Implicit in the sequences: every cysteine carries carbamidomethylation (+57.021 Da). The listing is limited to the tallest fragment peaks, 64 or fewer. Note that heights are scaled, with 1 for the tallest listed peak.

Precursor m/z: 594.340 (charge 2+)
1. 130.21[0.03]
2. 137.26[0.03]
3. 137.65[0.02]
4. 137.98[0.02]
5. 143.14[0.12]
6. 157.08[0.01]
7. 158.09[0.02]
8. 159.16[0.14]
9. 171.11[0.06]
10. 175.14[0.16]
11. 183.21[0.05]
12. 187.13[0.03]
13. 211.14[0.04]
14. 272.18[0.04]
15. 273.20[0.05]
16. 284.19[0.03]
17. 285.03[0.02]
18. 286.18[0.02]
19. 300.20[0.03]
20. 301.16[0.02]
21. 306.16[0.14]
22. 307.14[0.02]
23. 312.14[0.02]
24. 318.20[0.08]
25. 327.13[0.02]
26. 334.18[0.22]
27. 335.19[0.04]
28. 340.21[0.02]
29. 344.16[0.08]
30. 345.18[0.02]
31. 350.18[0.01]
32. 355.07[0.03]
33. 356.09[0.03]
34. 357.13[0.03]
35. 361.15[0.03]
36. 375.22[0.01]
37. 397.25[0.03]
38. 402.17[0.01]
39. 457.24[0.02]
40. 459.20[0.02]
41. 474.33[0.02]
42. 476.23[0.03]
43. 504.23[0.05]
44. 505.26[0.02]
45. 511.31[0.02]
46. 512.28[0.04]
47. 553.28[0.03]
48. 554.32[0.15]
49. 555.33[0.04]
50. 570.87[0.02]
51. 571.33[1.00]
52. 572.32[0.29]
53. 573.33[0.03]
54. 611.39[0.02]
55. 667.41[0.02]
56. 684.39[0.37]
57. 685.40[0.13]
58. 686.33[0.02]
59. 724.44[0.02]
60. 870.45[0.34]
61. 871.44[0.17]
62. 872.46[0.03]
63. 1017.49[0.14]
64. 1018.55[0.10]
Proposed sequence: GIFWIPLWR (99%)
Intensity explained: 74%; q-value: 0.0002; Protein: Photosystem antenna protein-like (Tery_2483, Q111Y3); Protein positions: 22-30; Organism: Trichodesmium erythraeum; Order taken from the database: G1-I2
Interpreted peaks:
1. 130.21[0.03] (?)
2. 137.26[0.03] (?)
3. 137.65[0.02] (?)
4. 137.98[0.02] (?)
5. 143.14[0.12] (a2)
6. 157.08[0.01] (y1-H2O)
7. 158.09[0.02] (?)
8. 159.16[0.14] (immonium W)
9. 171.11[0.06] (b2)
10. 175.14[0.16] (y1)
11. 183.21[0.05] (?)
12. 187.13[0.03] (?)
13. 211.14[0.04] (?)
14. 272.18[0.04] (?)
15. 273.20[0.05] (?)
16. 284.19[0.03] (?)
17. 285.03[0.02] (?)
18. 286.18[0.02] (?)
19. 300.20[0.03] (b3-H2O)
20. 301.16[0.02] (?)
21. 306.16[0.14] (?)
22. 307.14[0.02] (?)
23. 312.14[0.02] (?)
24. 318.20[0.08] (b3)
25. 327.13[0.02] (?)
26. 334.18[0.22] (?)
27. 335.19[0.04] (?)
28. 340.21[0.02] (?)
29. 344.16[0.08] (y2-NH3)
30. 345.18[0.02] (?)
31. 350.18[0.01] (?)
32. 355.07[0.03] (?)
33. 356.09[0.03] (?)
34. 357.13[0.03] (?)
35. 361.15[0.03] (y2)
36. 375.22[0.01] (?)
37. 397.25[0.03] (?)
38. 402.17[0.01] (?)
39. 457.24[0.02] (y3-NH3)
40. 459.20[0.02] (?)
41. 474.33[0.02] (y3)
42. 476.23[0.03] (a4)
43. 504.23[0.05] (b4)
44. 505.26[0.02] (b4 isotope)
45. 511.31[0.02] (?)
46. 512.28[0.04] (?)
47. 553.28[0.03] (y4-H2O)
48. 554.32[0.15] (y4-NH3)
49. 555.33[0.04] (y4-NH3 isotope)
50. 570.87[0.02] (?)
51. 571.33[1.00] (y4)
52. 572.32[0.29] (y4 isotope)
53. 573.33[0.03] (?)
54. 611.39[0.02] (?)
55. 667.41[0.02] (y5-NH3)
56. 684.39[0.37] (y5)
57. 685.40[0.13] (y5 isotope)
58. 686.33[0.02] (?)
59. 724.44[0.02] (?)
60. 870.45[0.34] (y6)
61. 871.44[0.17] (y6 isotope)
62. 872.46[0.03] (?)
63. 1017.49[0.14] (y7)
64. 1018.55[0.10] (y7 isotope)

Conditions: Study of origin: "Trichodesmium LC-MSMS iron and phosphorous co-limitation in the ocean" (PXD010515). Species of origin: Trichodesmium erythraeum IMS101. Experimental condition: strain: IMS101. The protease here was trypsin. Acquisition instrument: Orbitrap Fusion. The fragment scans are low resolution (about ±0.5 m/z).